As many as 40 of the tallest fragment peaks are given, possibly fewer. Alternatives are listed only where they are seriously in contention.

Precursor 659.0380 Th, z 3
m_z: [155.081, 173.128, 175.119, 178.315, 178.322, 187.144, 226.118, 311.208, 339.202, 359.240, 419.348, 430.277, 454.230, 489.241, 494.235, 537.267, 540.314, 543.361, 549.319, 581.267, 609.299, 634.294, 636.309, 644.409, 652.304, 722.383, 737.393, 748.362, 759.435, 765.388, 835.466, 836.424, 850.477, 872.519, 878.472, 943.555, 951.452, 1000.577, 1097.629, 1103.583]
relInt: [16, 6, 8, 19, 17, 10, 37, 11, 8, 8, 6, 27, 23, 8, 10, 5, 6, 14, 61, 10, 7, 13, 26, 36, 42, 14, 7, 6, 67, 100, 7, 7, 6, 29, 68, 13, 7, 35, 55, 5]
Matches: {"(carb)-IAEHSALIPGALDTIAALR": "85%"}
Mods: carbamylation on the N-terminus
Monoisotopic mass: 1974.0898 Da
Precursor mass error: +1.2 ppm
Share of listed intensity explained: 82%
Bond coverage: 14 of 18
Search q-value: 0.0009
Precursor neutral mass: 1974.092 Da
Peak identities:
155.081	internal PG
175.119	y1
226.118	internal PGA
339.202	internal IPGA
359.240	y3
430.277	y4
454.230	internal PGALD
494.235	b4
540.314	y11-H2O++
543.361	y5
549.319	y11++
581.267	b5
634.294	b6-H2O
644.409	y6
652.304	b6
737.393	a7
759.435	y7
765.388	b7
850.477	a8
872.519	y8
878.472	b8
943.555	y9
1000.577	y10
1097.629	y11
1103.583	b11

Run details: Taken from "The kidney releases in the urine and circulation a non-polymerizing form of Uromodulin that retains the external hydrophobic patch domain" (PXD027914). Sample conditions: organism: Homo sapiens; method: Orbitrap Fusion Lumos, trypsin digest, EThcD. Proteolysis: trypsin. Fragmentation mode: HCD.